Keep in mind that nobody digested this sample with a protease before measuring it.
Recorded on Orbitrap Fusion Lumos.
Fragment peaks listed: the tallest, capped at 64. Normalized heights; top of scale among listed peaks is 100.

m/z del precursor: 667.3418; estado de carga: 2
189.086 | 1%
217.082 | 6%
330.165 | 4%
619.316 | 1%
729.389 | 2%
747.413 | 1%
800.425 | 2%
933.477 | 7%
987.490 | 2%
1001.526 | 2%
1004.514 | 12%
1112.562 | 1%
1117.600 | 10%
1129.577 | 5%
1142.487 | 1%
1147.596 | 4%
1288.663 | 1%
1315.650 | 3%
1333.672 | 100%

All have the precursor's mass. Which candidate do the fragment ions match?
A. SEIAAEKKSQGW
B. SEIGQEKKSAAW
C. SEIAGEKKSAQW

C, SEIAGEKKSAQW.

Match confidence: 99%
Explained peaks: 189.086: a2 | 217.082: b2 | 330.165: b3 | 619.316: y5 | 747.413: y6 | 933.477: y8 | 987.490: y9-NH3 | 1001.526: b10 | 1004.514: y9 | 1112.562: b11-NH3 | 1117.600: y10 | 1129.577: b11 | 1333.672: p